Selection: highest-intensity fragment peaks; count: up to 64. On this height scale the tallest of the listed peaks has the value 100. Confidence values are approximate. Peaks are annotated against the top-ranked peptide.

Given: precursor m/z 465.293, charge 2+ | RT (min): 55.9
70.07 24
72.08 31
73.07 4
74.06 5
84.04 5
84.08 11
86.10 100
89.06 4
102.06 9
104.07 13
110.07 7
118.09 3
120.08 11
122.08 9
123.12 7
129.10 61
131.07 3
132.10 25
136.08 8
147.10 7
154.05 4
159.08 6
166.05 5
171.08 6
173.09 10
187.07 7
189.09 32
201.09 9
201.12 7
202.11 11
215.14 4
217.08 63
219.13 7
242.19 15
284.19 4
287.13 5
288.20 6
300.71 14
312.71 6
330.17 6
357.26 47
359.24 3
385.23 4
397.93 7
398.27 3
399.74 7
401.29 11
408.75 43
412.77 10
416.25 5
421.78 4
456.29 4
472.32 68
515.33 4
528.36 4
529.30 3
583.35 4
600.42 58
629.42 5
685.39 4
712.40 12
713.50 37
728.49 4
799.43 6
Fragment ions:
y1 +L 132.10
y2 +R 288.20
y3 +I 401.29
y4 +A 472.32
y5 +K 600.42
y5++ 300.71
y6 +L 713.50
y6++ 357.26
y7++ +E 421.78
b2 +SE 217.08
b3 +L 330.17
b5 +KA 529.30
b7++ +IR 399.74
y7-H2O++ 412.77
a2 189.09
parent-H2O++ 456.29
LK internal 242.19
immonium E-H2O 84.04
immonium K-NH3 84.08
immonium L/I 86.10
immonium E 102.06
First choice: SELKAIRL - very high
Elemental formula: C41H76N12O12 | Backbone bonds with an ion: 7 of 7 | Species: Homo sapiens | Order not fixed by the main ion series: none

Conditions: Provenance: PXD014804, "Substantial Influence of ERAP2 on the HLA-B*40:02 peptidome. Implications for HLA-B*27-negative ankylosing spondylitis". In terms of species, the sample is from Homo sapiens. Experimental condition: strain: HMy2.C1R transfected with HLA-B*40:02; material: B lymphoblastoid cells; extract: HLA class I-bound peptides (W6/32 immunoaffinity, acid elution). No protease digestion was performed before the peptides were measured. Fragmentation: HCD; instrument: Q Exactive.